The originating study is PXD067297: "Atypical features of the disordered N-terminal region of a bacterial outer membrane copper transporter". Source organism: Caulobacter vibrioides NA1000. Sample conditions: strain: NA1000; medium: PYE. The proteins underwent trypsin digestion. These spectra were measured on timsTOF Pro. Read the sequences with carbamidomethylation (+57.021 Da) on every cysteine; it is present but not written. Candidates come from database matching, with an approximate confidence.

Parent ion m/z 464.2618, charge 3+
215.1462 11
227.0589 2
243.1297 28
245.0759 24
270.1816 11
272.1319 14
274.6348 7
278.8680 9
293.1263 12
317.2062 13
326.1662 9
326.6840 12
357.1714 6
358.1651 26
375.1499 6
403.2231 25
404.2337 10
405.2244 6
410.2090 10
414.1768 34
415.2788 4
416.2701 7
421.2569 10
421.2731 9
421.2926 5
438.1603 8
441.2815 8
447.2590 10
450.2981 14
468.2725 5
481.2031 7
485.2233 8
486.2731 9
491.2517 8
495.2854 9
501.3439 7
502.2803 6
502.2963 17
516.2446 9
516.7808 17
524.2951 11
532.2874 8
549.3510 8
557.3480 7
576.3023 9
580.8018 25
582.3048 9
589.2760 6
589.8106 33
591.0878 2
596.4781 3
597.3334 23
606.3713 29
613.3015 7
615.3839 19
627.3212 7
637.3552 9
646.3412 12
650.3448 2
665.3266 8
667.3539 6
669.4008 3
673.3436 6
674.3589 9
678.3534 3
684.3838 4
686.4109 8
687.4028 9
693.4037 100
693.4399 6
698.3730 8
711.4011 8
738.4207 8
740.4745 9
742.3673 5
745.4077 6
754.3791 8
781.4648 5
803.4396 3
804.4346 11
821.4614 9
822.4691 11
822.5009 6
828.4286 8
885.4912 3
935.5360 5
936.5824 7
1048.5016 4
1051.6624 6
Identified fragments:
* 421.2569 = y3
* 549.3510 = y4
* 606.3713 = y5
* 693.4037 = y6
* 821.4614 = y7
* 589.8106 = y10++
* 698.3730 = b6
* 804.4346 = y7-NH3
* 516.7808 = y9-NH3++
* 580.8018 = y10-H2O++
Peptide: VLEDIQSGKFVR
Match probability: 99%
Competing matches: none found
Mass error: +1.4 ppm; Explained intensity: 26%; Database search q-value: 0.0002; Protein: Ketol-acid reductoisomerase (NADP(+)) (ilvC, B8GXW2); Location: 278-289; Protein's organism: Caulobacter vibrioides; Observed mass: 1389.764 Da; Residues the ladder does not order: V1-L2, E3-I5, F10-R12